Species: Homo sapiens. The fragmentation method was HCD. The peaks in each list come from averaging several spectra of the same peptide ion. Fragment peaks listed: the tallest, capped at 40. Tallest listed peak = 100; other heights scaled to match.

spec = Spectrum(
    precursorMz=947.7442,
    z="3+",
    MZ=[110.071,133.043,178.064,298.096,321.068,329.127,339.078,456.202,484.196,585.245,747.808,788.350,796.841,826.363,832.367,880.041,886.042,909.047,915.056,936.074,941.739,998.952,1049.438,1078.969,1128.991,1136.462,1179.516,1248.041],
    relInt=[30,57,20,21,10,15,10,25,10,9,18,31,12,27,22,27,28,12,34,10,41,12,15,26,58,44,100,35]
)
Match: VSC[+57.0215]HTTC[+57.0215]YRPAC[+57.0215]VISTC[+57.0215]PRPVC[+57.0215]C[+57.0215] - 90%
Chemical formula: C114H185N37O36S6
Calculated monoisotopic mass: 2840.2107 Da
Intensity explained: 72%
Source protein: Keratin-associated protein 4-8 (KRTAP4-8, Q9BYQ9)
Residues: 158-180
Fragment assignments: {"imm. H": 110.07, "imm. C(cam)": 133.04, "int. C[+57.0215]H": 298.10, "y2-H2O": 321.07, "b3-H2O": 329.13, "y2": 339.08, "a4": 456.20, "b4": 484.20, "b5": 585.25, "y6": 788.35, "b13²⁺": 796.84, "y20³⁺": 832.37, "prec-H2O³⁺": 941.74, "y8": 1049.44, "y18²⁺": 1128.99, "y9": 1136.46, "y19²⁺": 1179.52, "y20²⁺": 1248.04}